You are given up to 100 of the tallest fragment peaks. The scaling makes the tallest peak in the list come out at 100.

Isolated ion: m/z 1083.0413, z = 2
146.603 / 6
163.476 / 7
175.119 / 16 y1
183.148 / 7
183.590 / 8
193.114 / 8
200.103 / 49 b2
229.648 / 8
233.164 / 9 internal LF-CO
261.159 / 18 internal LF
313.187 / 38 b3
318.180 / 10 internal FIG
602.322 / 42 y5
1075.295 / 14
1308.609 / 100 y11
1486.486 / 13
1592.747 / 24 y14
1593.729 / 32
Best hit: AQLFIGNIPYETTDAELNR [fairly confident]
Modified residues: none | Elemental formula: C96H149N25O32 | Precursor mass error: -5.5 ppm | Intensity explained: 75% | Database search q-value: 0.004 | Species: Madurella mycetomatis | Neutral mass: 2164.068 Da | Termini: one end was not made by the enzyme

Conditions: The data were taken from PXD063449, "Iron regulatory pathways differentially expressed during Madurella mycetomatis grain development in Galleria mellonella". Sample from Madurella mycetomatis. Sample details: strain: MM55; material: mycelia; treatment: iron limitation; time: 7 days; medium: iron-deplete yeast nitrogen base with glucose and glutamine, pH 6.5; extract: SDS lysate, FASP tryptic digest. The protein sample was treated with trypsin for digestion. These are HCD spectra acquired on Q Exactive.